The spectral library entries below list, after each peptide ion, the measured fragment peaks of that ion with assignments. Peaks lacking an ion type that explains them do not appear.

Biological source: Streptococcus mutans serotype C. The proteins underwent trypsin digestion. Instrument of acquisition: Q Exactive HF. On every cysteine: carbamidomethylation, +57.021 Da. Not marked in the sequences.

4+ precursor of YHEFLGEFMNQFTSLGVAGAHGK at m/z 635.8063
<peak mz="187.071" i="14"/> int(GE)
<peak mz="201.123" i="15"/> int(SL)
<peak mz="204.134" i="15"/> y2
<peak mz="243.108" i="38"/> int(NQ)
<peak mz="301.129" i="52"/> b2
<peak mz="341.191" i="17"/> y3
<peak mz="430.170" i="37"/> b3
<peak mz="469.253" i="66"/> y5
<peak mz="540.287" i="89"/> y6
<peak mz="577.239" i="39"/> b4
<peak mz="639.355" i="17"/> y7
<peak mz="690.324" i="32"/> b5
<peak mz="696.381" i="100"/> y8
<peak mz="747.339" i="34"/> b6
<peak mz="848.392" i="18"/> a7
<peak mz="876.387" i="89"/> b7
<peak mz="896.491" i="60"/> y10
<peak mz="995.466" i="12"/> a8
<peak mz="997.542" i="70"/> y11
<peak mz="1023.464" i="58"/> b8
Conf.: 99%

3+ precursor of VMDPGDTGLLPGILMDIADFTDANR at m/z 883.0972
<peak mz="203.121" i="9"/> a2
<peak mz="217.136" i="7"/> int(LM-CO)
<peak mz="231.116" i="4"/> b2
<peak mz="245.132" i="5"/> int(LM)
<peak mz="247.075" i="10"/> int(MD)
<peak mz="268.165" i="29"/> int(LPG)
<peak mz="270.108" i="16"/> int(DPG)
<peak mz="289.162" i="6"/> y2
<peak mz="343.167" i="5"/> y3-NH3
<peak mz="346.143" i="9"/> b3
<peak mz="360.157" i="15"/> int(LMD)
<peak mz="360.200" i="35"/> y3
<peak mz="371.154" i="7"/> int(PGDT)
<peak mz="381.248" i="16"/> int(GLLP)
<peak mz="385.135" i="6"/> int(DPGD)
<peak mz="475.225" i="20"/> y4
<peak mz="512.290" i="6"/> int(PGILM)
<peak mz="541.261" i="14"/> int(PGDTGL)
<peak mz="576.274" i="26"/> y5
<peak mz="627.317" i="41"/> int(PGILMD)
<peak mz="716.299" i="7"/> b7
<peak mz="723.341" i="57"/> y6
<peak mz="773.313" i="7"/> b8
<peak mz="821.343" i="4"/> y7-NH3
<peak mz="824.907" i="7"/> y15(2+)
<peak mz="838.367" i="65"/> y7
<peak mz="886.398" i="30"/> b9
<peak mz="891.391" i="6"/> y8-H2O
<peak mz="892.380" i="4"/> y8-NH3
<peak mz="909.404" i="100"/> y8
<peak mz="981.465" i="11"/> b10-H2O
<peak mz="999.478" i="62"/> b10
<peak mz="1022.486" i="34"/> y9
<peak mz="1137.516" i="51"/> y10
<peak mz="1153.549" i="18"/> b12
<peak mz="1266.636" i="17"/> b13
<peak mz="1268.553" i="39"/> y11
<peak mz="1379.723" i="6"/> b14
<peak mz="1381.637" i="19"/> y12
<peak mz="1648.800" i="12"/> y15
Conf.: 99%

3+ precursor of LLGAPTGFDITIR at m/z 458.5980
<peak mz="120.081" i="100"/> imm F
<peak mz="158.092" i="5"/> y1-NH3
<peak mz="171.113" i="6"/> int(LG)
<peak mz="175.119" i="24"/> y1
<peak mz="199.181" i="28"/> a2
<peak mz="227.177" i="6"/> b2
<peak mz="256.128" i="5"/> int(PTG)
<peak mz="284.197" i="7"/> b3
<peak mz="288.203" i="7"/> y2
<peak mz="389.251" i="40"/> y3
<peak mz="502.335" i="34"/> y4
<peak mz="518.225" i="17"/> int(PTGFD)
<peak mz="617.358" i="45"/> y5
<peak mz="764.429" i="6"/> y6
<peak mz="821.446" i="17"/> y7
<peak mz="922.496" i="7"/> y8
Conf.: 99%